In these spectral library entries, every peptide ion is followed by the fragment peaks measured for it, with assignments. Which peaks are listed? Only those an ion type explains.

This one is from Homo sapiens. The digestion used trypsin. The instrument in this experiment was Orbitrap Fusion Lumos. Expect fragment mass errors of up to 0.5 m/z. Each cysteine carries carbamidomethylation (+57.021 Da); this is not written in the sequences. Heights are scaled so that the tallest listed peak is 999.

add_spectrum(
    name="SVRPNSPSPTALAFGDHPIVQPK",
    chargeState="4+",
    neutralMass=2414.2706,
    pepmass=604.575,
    peak_list=[(159.1,215,"a2"),(226.2,120,"y2-H2O"),(244.2,635,"y2"),(321.2,112,"b6²⁺"),(341.4,149,"y6²⁺"),(343.2,150,"b3"),(369.9,236,"b7²⁺"),(410.0,163,"y7²⁺"),(413.4,194,"b8²⁺"),(454.3,81,"y4-NH3"),(496.0,154,"y9²⁺"),(531.3,612,"y15³⁺"),(539.1,81,"b11-H2O²⁺"),(554.4,197,"b5"),(569.6,625,"y10²⁺"),(613.4,277,"a6"),(623.4,240,"b6-H2O"),(641.4,818,"b6"),(642.4,239,"b6 13C"),(661.7,396,"y12²⁺"),(681.5,483,"y6"),(682.5,195,"y6 13C"),(696.9,263,"y13²⁺"),(747.7,506,"y14²⁺"),(796.2,852,"y15²⁺"),(807.5,205,"b8-H2O"),(825.5,999,"b8"),(826.5,426,"b8 13C"),(990.6,217,"y9"),(991.7,121,"y9 13C"),(1137.8,159,"y10"),(1138.7,100,"y10 13C"),(1208.8,139,"y11"),(1209.8,105,"y11 13C")]
)
Est. probability: 0.99

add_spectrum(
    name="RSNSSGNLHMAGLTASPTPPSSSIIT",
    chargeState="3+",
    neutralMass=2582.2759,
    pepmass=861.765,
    peak_list=[(227.2,38,"b2-NH3"),(233.2,182,"y2"),(244.2,44,"b2"),(477.4,96,"b9²⁺"),(542.8,85,"b10²⁺"),(578.4,82,"b11²⁺"),(607.0,145,"b12²⁺"),(654.4,57,"b13-H2O²⁺"),(663.6,187,"b13²⁺"),(705.1,146,"b14-H2O²⁺"),(713.8,72,"b14²⁺"),(740.4,109,"b15-H2O²⁺"),(749.7,162,"b15²⁺"),(784.1,214,"b16-H2O²⁺"),(793.2,371,"b16²⁺"),(801.5,233,"y8"),(802.5,98,"y8 13C"),(816.5,59,"b8"),(883.3,322,"b18-H2O²⁺"),(892.2,999,"b18²⁺"),(953.5,83,"b9"),(999.7,35,"y10"),(1032.8,39,"b21²⁺"),(1084.5,52,"b10"),(1110.8,363,"b23-H2O²⁺"),(1119.8,151,"b23²⁺"),(1167.3,131,"b24-H2O²⁺"),(1176.4,194,"b24²⁺"),(1325.7,47,"b13")]
)
Est. probability: 0.99

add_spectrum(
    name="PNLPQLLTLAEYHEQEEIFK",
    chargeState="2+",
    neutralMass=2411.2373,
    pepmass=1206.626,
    peak_list=[(212.2,999,"b2"),(294.2,344,"y2"),(297.3,120,"a3"),(325.3,691,"b3"),(407.3,168,"y3"),(533.3,128,"b5-NH3"),(536.3,168,"y4"),(550.4,246,"b5"),(635.4,239,"a6"),(646.5,145,"b6-NH3"),(648.4,166,"y5-NH3"),(663.5,262,"b6"),(665.4,115,"y5"),(748.5,124,"a7"),(776.5,273,"b7"),(793.5,179,"y6"),(877.6,110,"b8"),(922.6,258,"y7"),(1003.8,106,"b17²⁺"),(1044.9,825,"y17²⁺"),(1059.7,403,"y8"),(1060.7,219,"y8 13C"),(1198.0,123,"precursor-H2O²⁺"),(1222.8,319,"y9"),(1223.7,185,"y9 13C"),(1351.7,367,"y10"),(1352.7,192,"y10 13C"),(1422.8,523,"y11"),(1423.8,376,"y11 13C"),(1490.9,124,"b13"),(1535.8,455,"y12"),(1536.8,224,"y12 13C"),(1637.0,714,"y13"),(1638.0,538,"y13 13C"),(1750.0,287,"y14"),(1751.1,210,"y14 13C"),(1863.1,160,"y15")]
)
Est. probability: 0.99